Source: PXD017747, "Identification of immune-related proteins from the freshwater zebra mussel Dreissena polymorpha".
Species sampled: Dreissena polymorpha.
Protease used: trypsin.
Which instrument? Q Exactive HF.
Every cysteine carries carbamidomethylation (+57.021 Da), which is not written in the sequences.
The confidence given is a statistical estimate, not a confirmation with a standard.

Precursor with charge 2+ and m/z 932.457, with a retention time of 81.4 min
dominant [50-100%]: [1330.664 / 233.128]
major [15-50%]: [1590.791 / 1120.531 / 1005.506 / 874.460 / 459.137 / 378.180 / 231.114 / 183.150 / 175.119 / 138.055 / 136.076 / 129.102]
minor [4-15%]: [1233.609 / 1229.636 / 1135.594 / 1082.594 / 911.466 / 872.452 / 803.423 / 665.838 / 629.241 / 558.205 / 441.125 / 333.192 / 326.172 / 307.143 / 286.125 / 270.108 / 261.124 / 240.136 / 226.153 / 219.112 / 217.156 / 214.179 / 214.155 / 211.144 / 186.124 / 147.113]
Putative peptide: SSVPYPLDMALEEVGTR
Confidence: high
Competing matches: none found
Modifications: none
Theoretical neutral mass: 1862.9084 Da
Share of listed intensity explained: 56%
Organism: Dreissena polymorpha
Labelled peaks:
immonium Y	136.076
y1	175.119
PL-CO internal	183.150
PL internal	211.144
PY-CO internal	233.128
PY internal	261.124
PLD internal	326.172
y3	333.192
y12 2+	665.838
y7	803.423
y8	874.460
y9	1005.506
y10	1120.531
y11	1233.609
y12	1330.664
y14	1590.791